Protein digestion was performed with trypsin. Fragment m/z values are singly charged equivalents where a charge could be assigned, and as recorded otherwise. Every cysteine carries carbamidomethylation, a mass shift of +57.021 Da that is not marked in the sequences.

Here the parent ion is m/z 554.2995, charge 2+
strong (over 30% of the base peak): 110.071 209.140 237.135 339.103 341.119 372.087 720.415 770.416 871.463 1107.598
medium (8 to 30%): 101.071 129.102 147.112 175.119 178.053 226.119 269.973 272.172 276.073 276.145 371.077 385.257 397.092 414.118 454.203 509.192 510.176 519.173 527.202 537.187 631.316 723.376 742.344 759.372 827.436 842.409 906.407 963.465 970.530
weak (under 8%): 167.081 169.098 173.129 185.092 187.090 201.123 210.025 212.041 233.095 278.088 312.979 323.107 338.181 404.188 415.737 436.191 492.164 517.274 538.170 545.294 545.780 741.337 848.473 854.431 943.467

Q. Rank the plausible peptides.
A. {"HVTPQEGLAR": "firm"}

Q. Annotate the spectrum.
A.
| m/z | ion |
|---|---|
| 175.12 | y1 |
| 770.42 | y7 |
| 871.46 | y8 |
| 970.53 | y9 |
| 237.14 | b2 |
| 338.18 | b3 |
| 854.43 | y8-NH3 |
| 209.14 | a2 |
| 545.78 | precursor-NH3 2+ |
| 101.07 | imm. Q |
| 110.07 | imm. H |

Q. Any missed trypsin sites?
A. None present.

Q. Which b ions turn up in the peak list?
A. b2 and b3.